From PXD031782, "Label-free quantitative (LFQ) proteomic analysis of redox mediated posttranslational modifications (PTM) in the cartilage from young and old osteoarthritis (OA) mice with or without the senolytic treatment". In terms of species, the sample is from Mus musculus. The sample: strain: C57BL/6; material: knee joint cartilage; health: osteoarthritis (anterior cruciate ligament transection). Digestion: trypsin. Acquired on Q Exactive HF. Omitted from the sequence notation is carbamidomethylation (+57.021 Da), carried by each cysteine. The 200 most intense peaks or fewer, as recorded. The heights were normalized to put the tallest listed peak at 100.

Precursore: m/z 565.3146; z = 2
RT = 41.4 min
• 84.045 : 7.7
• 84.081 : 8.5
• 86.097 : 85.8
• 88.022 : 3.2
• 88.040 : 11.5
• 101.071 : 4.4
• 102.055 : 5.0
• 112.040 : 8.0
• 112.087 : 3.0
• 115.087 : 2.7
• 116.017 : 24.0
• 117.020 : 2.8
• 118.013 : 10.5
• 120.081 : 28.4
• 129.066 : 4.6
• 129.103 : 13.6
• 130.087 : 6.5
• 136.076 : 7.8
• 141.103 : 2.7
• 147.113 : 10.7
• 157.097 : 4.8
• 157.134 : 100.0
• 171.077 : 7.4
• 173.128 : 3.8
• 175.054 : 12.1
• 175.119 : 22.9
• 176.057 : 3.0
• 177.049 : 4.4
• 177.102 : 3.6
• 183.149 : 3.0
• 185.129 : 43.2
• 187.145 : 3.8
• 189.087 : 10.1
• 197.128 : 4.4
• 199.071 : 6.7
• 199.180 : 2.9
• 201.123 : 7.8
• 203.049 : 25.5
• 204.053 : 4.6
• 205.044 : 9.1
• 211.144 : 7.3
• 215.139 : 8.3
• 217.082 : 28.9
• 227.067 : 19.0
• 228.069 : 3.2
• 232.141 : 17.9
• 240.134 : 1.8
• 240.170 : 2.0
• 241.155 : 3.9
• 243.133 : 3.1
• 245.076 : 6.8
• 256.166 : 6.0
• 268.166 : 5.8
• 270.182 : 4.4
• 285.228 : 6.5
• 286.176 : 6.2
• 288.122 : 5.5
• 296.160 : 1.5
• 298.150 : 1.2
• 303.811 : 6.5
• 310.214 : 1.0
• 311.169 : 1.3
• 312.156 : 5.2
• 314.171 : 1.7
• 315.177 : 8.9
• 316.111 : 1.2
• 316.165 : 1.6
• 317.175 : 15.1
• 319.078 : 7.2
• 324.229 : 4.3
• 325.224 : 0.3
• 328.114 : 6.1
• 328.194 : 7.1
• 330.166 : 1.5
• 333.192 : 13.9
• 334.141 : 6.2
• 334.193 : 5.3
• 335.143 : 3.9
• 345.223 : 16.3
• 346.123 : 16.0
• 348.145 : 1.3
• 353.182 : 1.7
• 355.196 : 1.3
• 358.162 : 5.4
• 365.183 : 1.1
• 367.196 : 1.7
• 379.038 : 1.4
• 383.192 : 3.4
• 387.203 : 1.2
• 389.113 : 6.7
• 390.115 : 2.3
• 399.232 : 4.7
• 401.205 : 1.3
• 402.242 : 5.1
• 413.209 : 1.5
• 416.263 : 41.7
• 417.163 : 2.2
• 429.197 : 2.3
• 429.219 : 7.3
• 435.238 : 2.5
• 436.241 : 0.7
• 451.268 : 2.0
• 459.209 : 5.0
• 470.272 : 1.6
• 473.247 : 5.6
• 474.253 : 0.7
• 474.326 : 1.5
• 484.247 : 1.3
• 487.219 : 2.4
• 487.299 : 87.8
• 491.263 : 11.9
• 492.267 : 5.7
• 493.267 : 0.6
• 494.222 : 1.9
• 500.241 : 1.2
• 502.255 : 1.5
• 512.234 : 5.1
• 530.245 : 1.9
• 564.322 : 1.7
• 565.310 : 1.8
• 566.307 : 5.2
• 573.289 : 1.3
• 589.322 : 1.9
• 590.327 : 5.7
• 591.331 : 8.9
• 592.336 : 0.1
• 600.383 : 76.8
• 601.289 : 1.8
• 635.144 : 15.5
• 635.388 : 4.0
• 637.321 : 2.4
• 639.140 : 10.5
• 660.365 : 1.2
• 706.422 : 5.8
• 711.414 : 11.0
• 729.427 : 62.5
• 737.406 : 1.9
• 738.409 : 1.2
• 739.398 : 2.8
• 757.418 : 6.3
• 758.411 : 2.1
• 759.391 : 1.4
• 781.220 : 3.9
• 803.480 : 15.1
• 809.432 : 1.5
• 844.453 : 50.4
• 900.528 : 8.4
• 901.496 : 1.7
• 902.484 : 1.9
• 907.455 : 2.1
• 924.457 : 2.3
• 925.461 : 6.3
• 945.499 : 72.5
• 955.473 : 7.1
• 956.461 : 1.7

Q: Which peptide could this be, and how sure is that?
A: {"ALTDELAALGR": "99%"}

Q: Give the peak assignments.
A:
- a2, 157.134
- y5, 487.299
- immonium L/I, 86.097
- y6, 600.383
- y9, 945.499
- y7, 729.427
- y8, 844.453
- b2, 185.129
- y4, 416.263
- internal TD, 217.082
- y1, 175.119
- internal DE-H2O, 227.067
- y2, 232.141
- y3, 345.223
- internal TDE, 346.123
- immonium D, 88.040
- y7-H2O, 711.414
- internal TD-CO, 189.087
- internal LT, 215.139
- immonium E-H2O, 84.045
- y3-NH3, 328.194
- internal DE, 245.076
- internal TD-H2O, 199.071
- b3, 286.176
- internal TDE-H2O, 328.114
- internal LAA, 256.166
- b3-H2O, 268.166
- internal DEL, 358.162
- internal LTD-H2O, 312.156
- b5-H2O, 512.234
- internal LTDE, 459.209
- immonium E, 102.055
- y4-NH3, 399.232
- internal LT-H2O, 197.128
- internal LT-CO, 187.145
- b4-H2O, 383.192
- internal DE-H2O isotope, 228.069
- internal EL, 243.133
- immonium R-NH3, 112.087
- internal DELA, 429.197
- b5, 530.245
- p^2, 565.310
- internal ELA, 314.171
- y5-NH3, 470.272
- internal LTD, 330.166
- internal ELA-H2O, 296.160
- a5, 502.255
- b4, 401.205

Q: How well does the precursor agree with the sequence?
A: Against the calculated m/z of 565.3142, the error is +0.7 ppm.

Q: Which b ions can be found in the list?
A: b2, b3, b4 and b5.